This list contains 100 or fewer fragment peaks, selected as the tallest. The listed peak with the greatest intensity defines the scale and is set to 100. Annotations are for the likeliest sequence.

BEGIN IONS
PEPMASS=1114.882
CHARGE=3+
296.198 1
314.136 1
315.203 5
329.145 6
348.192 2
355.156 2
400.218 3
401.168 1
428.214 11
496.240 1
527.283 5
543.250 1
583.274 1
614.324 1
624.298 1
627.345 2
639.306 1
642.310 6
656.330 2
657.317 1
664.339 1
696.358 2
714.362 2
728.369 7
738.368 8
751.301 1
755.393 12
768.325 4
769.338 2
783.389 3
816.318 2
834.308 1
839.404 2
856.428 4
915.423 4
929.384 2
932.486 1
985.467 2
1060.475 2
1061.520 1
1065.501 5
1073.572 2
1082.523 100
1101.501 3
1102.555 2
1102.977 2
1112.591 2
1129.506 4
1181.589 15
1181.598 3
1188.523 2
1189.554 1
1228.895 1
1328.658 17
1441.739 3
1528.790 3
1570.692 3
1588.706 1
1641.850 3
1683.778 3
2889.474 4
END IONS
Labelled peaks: y3 (315.203) | y6 (614.324) | y8 (728.369) | y9 (856.428) | y10 (985.467) | y11 (1082.523) | y12 (1181.589) | y13 (1328.658) | y14 (1441.739) | y15 (1528.790) | y16 (1641.850) | b3 (329.145) | b4 (428.214) | b5 (527.283) | b6 (642.310) | b7 (755.393) | b8 (915.423) | b9 (1101.501) | b10 (1188.523) | b14 (1588.706) | y9-NH3 (839.404) | y11-NH3 (1065.501) | b6-H2O (624.298) | b7-NH3 (738.368) | b14-H2O (1570.692) | b15-H2O (1683.778) | a4 (400.218) | internal PTD (314.136) | internal SLF (348.192) | internal SPTD (401.168)
Best hit: VDNVVDIC[+57.0215]WSPTDSILSLFVPEQGGGNQPAK
Assignment confidence: firm
Modifications: carbamidomethylation on C8
Monoisotopic mass: 3341.6238 Da
Observed mass: 3341.624 Da
Residues whose order the peaks leave open: V1-N3, P11-S14, G26-Q28, P29-K31

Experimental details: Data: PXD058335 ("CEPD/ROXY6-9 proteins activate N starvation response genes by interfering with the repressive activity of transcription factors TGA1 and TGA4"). This one is from Arabidopsis thaliana. Sample details: strain: Col-0; material: root; treatment: biotin 150 µM, 1 h; extract: streptavidin pull-down of biotinylated proteins. Cleaved with trypsin. The measurements were made on Q Exactive HF. Where isotope peaks gave a fragment's charge, it was converted to its singly charged m/z.